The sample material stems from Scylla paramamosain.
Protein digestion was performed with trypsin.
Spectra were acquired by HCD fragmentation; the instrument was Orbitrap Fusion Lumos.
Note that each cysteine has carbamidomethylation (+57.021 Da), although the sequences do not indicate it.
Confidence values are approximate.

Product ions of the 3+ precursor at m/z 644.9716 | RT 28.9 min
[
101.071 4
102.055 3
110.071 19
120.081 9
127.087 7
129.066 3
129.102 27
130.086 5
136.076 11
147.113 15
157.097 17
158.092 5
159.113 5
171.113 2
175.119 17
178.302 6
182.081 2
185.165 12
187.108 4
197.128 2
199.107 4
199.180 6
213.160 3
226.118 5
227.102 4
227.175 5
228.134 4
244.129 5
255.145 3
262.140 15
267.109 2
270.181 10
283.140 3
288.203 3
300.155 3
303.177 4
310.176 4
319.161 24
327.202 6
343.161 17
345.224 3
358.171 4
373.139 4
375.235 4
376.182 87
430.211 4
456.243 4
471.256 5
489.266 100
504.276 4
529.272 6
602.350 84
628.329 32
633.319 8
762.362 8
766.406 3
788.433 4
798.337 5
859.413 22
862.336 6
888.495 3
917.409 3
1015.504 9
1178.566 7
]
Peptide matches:
1) LVM(+15.99)EEHYGVPEEESIR 0.99
Modifications: oxidation on M3 | Intensity explained: 20% | Bonds covered: 10 of 15 | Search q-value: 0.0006 | Protein: Farnesyl pyrophosphate synthase (O3P69_003511, A0AAW0UJS6) | Protein's organism: Scylla paramamosain | Order taken from the database: L1-V2, M3-H6, G8-V9
Peak labels: 175.12 (y1 +R), 288.20 (y2 +I), 375.24 (y3 +S), 504.28 (y4 +E), 633.32 (y5 +E), 762.36 (y6 +E), 859.41 (y7 +P), 430.21 (y7++), 1015.50 (y9 +GV), 1178.57 (y10 +Y), 213.16 (b2 +LV), 158.09 (y1-NH3), 244.13 (y4-NH3++), 185.17 (a2), 102.06 (imm. E), 110.07 (imm. H), 136.08 (imm. Y)